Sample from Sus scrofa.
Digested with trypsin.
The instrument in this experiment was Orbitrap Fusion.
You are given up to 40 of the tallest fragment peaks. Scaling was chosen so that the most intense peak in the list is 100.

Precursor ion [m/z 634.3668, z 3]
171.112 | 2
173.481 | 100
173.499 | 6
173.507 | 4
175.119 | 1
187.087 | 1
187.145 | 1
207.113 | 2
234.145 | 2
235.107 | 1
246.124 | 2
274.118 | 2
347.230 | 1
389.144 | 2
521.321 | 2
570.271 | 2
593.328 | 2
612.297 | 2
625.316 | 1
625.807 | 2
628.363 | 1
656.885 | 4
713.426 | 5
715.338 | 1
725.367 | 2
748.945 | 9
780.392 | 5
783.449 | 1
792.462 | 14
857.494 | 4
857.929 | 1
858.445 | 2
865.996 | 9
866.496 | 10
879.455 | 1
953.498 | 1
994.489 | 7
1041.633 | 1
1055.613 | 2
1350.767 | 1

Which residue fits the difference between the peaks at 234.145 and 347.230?
Between the peaks lies a gap of 113.085, matching leucine or isoleucine (L/I), for which the residue mass is 113.084.

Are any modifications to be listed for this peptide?
No reportable modification.

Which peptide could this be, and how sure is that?
GLFSAITRPTPVNSLISK
Reliability: firm, 99%

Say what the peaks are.
b2 = 171.11, y2 = 234.15, y3 = 347.23, precursor-H2O^3 = 628.36, y12^2 = 656.89, y13^2 = 713.43, y14^2 = 748.95, y15-H2O^2 = 783.45, y15^2 = 792.46, y16^2 = 866.00, y16^2 iso1 = 866.50, y10 = 1055.61

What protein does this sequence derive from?
E3 UFM1-protein ligase 1 (UFL1, A0A4X1VI90), residues 192 to 209; it is shared, with other genes numbering 10.

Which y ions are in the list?
y2, y3, y10, y12, y13, y14, y15 and y16.